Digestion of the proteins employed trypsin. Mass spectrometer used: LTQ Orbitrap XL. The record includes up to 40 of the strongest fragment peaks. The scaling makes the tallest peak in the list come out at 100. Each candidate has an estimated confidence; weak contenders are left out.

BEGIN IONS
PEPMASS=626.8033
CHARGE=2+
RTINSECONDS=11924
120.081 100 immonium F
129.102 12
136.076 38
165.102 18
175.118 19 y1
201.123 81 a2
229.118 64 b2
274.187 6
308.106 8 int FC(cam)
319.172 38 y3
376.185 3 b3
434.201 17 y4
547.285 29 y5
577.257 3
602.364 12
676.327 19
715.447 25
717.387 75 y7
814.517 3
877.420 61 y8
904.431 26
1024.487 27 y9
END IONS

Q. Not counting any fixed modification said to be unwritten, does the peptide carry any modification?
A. Yes, list carbamidomethylation on C4.

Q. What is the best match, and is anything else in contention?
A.
  DLFC(cam)GLLDGSR 99%
Probable co-eluting peptide: RC(cam)PYVIDYVIDLAKR (3+), giving 577.257 (b4); 602.364 (y5); 676.327 (b5); 715.447 (y6); 814.517 (y7); 904.431 (b7)